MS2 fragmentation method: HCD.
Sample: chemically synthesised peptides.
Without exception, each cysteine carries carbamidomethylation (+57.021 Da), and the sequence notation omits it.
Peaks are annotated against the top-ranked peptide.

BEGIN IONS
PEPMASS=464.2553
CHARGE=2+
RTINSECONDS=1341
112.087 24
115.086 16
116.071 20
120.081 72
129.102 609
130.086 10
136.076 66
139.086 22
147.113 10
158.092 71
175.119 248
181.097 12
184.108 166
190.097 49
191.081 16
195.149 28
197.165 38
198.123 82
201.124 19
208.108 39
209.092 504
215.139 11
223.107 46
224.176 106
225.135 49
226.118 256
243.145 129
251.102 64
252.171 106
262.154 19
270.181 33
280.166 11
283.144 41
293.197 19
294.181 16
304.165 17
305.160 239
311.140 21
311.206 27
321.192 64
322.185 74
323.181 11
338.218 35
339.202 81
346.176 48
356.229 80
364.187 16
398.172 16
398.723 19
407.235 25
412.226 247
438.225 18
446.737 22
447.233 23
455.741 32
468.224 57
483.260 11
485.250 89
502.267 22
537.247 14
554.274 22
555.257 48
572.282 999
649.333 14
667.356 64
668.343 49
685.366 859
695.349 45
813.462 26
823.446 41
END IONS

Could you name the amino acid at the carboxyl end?
Arginine [R].

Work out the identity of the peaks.
112.087 = imm R-NH3, 120.081 = imm F, 136.076 = imm Y, 158.092 = y1-NH3, 175.119 = y1, 201.124 = internal IS, 223.107 = internal SY-CO, 225.135 = b2-H2O, 226.118 = b2-NH3, 243.145 = b2, 251.102 = internal SY, 283.144 = internal YF-CO, 305.160 = y2-NH3, 311.140 = internal YF, 322.185 = y2, 338.218 = b3-H2O, 339.202 = b3-NH3, 346.176 = internal ISY-H2O, 356.229 = b3, 364.187 = internal ISY, 398.172 = internal SYF, 398.723 = y6-NH3++, 407.235 = y6++, 455.741 = p-NH3++, 468.224 = y3-NH3, 485.250 = y3, 554.274 = y4-H2O, 555.257 = y4-NH3, 572.282 = y4, 667.356 = y5-H2O, 668.343 = y5-NH3, 685.366 = y5, 813.462 = y6

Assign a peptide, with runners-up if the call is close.
1. NKISYFR, probability 0.99

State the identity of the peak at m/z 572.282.
m/z 572.282 = y4; the last 4 residues (SYFR), charge 1+.